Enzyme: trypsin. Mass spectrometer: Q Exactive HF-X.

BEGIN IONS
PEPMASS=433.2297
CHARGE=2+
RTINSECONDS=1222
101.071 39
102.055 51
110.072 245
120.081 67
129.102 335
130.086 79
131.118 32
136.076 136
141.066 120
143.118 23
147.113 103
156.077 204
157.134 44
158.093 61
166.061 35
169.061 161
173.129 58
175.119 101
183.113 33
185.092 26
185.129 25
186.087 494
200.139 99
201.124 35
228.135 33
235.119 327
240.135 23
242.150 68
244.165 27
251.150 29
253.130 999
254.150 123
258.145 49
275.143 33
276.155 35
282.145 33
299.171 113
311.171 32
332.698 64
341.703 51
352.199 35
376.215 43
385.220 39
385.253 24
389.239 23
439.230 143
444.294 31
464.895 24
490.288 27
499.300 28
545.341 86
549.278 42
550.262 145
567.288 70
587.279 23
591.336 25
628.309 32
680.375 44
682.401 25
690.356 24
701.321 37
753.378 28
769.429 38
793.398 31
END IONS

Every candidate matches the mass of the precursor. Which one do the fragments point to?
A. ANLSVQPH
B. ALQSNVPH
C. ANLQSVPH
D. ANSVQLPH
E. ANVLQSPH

C; ANLQSVPH. b and y ion matches: 6 for A, 4 for B, 8 for C, 4 for D and 4 for E.

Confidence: firm
Ion assignments:
253.13  y2
186.09  b2
235.12  y2-H2O
110.07  immonium H
156.08  y1
169.06  b2-NH3
550.26  y5-NH3
439.23  y4
299.17  b3
200.14  internal NL-CO
567.29  y5
242.15  internal LQ
158.09  a2
680.38  y6
549.28  y5-H2O
101.07  immonium Q
352.20  y3
228.14  internal NL
282.15  b3-NH3
275.14  y5-H2O 2+